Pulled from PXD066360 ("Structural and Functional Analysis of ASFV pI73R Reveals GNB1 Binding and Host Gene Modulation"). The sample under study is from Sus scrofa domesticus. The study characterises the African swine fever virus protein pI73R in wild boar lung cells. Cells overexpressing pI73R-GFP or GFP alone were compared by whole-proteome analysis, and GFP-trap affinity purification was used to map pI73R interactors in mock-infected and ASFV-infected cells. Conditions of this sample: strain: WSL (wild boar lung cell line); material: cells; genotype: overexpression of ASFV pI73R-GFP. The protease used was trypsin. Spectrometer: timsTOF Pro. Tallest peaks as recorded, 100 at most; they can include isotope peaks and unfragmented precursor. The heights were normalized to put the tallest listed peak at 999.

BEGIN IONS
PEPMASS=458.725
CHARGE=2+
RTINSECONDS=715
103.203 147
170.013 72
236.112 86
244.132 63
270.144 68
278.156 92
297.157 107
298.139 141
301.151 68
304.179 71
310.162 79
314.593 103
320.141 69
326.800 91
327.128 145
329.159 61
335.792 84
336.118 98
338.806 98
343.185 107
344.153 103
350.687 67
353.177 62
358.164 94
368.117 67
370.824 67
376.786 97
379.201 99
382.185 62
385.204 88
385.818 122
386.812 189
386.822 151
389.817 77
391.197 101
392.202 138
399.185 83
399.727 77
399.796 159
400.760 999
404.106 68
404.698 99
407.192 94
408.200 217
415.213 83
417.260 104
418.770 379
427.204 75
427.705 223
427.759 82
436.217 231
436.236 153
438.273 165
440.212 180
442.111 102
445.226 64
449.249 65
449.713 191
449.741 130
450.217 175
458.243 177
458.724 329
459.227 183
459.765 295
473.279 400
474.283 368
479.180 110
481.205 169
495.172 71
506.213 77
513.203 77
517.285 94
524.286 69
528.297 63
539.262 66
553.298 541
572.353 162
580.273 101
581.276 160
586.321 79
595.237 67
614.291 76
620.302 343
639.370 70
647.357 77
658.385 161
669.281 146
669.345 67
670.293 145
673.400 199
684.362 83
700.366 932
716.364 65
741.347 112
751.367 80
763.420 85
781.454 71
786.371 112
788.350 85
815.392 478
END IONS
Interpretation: TDFDKYK
P(correct): 80%
Precursor neutral mass: 915.435 Da
Assigned peaks:
700.366,y5
553.298,y4
815.392,y6
458.724,p²⁺
408.200,y6²⁺
459.227,p²⁺ iso1
438.273,y3
479.180,b4
350.687,y5²⁺